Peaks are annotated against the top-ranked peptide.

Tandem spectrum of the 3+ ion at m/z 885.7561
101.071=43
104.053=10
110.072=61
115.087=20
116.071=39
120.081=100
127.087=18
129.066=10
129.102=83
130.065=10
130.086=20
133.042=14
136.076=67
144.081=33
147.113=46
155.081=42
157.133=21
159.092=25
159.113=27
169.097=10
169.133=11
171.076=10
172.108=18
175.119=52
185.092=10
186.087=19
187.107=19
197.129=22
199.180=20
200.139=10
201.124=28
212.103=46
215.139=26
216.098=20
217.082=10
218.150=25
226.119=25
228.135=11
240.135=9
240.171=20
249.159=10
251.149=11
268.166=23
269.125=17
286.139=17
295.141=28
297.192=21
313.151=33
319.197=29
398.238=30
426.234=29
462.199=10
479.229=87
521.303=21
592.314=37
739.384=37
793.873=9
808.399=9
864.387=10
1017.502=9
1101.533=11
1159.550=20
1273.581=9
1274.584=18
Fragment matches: y(1) +K = 147.113 | y(2) +A = 218.150 | y(3) +T = 319.197 | y(4) +C(+57.02) = 479.229 | y(5) +I = 592.314 | y(6) +F = 739.384 | y(10) = 1159.550 | y(11) +N = 1273.581 | b(4) = 313.151 | b(5) +I = 426.234 | y(1)-18 = 129.102 | y(1)-17 = 130.086 | y(2)-18 = 200.139 | y(2)-17 = 201.124 | y(4)-17 = 462.199 | b(4)-18 = 295.141 | b(6)-18 = 521.303 | a(3) = 228.135 | a(5) = 398.238 | internal-GPG = 212.103 | internal-AGP = 226.119 | internal-PGI = 268.166 | internal-GPN = 269.125 | M immonium = 104.053 | F immonium = 120.081 | C(cam) immonium = 133.042
Candidates, best first: {"TGPGILSMANAGPNTNGSQ(+0.98)FFIC(+57.02)TAK": "45%", "TGPGILSMANAGPNTN(+0.98)GSQFFIC(+57.02)TAK": "35%"}
Positional isomers that this scan does not fully resolve.
Protein: Peptidyl-prolyl cis-trans isomerase A (PPIA, P62937)

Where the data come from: Sample from Homo sapiens. The sample: strain: ZR-75-1; material: cultured breast cancer cells; health: breast carcinoma cell line; method: label-free LC-MS/MS, Q Exactive. Acquired with HCD fragmentation.